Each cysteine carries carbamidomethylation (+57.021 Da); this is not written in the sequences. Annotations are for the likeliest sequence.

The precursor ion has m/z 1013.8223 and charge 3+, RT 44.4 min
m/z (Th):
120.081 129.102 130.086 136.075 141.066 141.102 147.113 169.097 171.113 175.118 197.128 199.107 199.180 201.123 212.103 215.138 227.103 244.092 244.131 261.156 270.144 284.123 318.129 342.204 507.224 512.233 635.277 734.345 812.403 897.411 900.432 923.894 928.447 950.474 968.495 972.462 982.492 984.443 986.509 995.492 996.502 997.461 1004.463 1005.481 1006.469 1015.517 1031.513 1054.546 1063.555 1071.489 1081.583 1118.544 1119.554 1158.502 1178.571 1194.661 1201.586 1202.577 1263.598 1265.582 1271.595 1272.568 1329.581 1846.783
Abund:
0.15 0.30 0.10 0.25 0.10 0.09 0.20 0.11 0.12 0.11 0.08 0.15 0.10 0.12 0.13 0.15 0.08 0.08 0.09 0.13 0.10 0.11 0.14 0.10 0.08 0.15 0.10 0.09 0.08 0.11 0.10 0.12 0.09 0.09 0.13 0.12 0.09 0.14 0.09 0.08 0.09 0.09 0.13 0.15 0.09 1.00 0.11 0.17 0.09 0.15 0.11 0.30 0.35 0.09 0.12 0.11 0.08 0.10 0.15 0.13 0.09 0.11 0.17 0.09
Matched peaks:
129.10 y1-H2O
130.09 y1-NH3
136.08 immonium Y
147.11 y1
199.18 a2
342.20 b3
507.22 y4
635.28 y5
734.35 y6
897.41 y7
923.89 y17++
984.44 y8
1071.49 y9
1158.50 y10
1272.57 y11
1329.58 y12
1846.78 y17
Call: IIDLGNGQVGLIPTTSMGNSSSYVQCAEK, probable, 90%
Mods: only the fixed ones
Chemical formula: C128H211N35O46S2
Monoisotopic mass: 3038.4689 Da
Bond coverage: 12 of 28
Measured neutral mass: 3038.445 Da
Order not shown by the fragments: I1-D3, L4-I12, P13-M17, C26-E28

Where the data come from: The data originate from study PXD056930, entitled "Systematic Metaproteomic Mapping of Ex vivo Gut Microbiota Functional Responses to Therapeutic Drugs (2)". Experimental condition: organism: human gut metagenome; material: feces (ex vivo cultured gut microbiota). Digestion of the proteins employed trypsin. Spectra from Orbitrap Exploris 480, fragmentation method HCD.